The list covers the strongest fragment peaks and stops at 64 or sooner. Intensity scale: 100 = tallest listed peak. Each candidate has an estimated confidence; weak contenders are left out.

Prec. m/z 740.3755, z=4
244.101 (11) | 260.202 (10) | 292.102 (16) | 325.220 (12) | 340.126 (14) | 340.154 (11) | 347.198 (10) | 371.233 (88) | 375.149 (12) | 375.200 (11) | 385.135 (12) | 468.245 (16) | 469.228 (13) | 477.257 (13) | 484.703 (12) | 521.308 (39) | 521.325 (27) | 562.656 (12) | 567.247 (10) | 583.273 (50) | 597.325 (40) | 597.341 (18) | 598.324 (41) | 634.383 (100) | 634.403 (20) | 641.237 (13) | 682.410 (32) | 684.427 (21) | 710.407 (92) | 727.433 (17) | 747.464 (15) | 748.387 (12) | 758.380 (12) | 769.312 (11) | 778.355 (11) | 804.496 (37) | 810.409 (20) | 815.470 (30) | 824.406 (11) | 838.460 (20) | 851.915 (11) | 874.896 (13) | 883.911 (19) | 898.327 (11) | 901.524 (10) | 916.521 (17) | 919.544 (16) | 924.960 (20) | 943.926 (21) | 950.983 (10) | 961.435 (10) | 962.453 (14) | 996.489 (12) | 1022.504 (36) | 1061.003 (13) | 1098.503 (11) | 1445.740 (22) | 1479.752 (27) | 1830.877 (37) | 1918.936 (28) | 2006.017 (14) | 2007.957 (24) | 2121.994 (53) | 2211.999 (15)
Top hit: KIEPELQDSAQVSSHDSSTNGLINFLK isolated at M+1
Certainty: 65%
Could also be: KIEPELQDSAQ(+0.98)VSSHDSSTNGLINFLK (confidence 20%)
Peak assignments (first sequence): 260.202 [y2+]; 340.126 [internal SHD]; 347.198 [b6-NH3++]; 371.233 [b3+]; 375.200 [internal INF]; 468.245 [b8-H2O++]; 469.228 [internal IEPE]; 477.257 [b8++]; 521.308 [y4+]; 583.273 [internal PELQD]; 597.325 [b5+]; 598.324 [b5+ isotope]; 634.383 [y5+]; 682.410 [a6+]; 710.407 [b6+]; 747.464 [y6+]; 758.380 [y14-NH3++]; 804.496 [y7+]; 810.409 [y15++]; 838.460 [b7+]; 901.524 [y8-NH3+]; 950.983 [y18-NH3++]; 961.435 [b18-NH3++]; 1022.504 [b9-H2O+]; 1445.740 [y13+]

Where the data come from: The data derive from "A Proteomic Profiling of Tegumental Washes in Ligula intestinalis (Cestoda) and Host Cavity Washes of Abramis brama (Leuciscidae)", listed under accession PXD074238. Sample conditions: extract: PBS wash with protease inhibitors. Proteins were cut into peptides with trypsin. The instrument used was timsTOF Pro.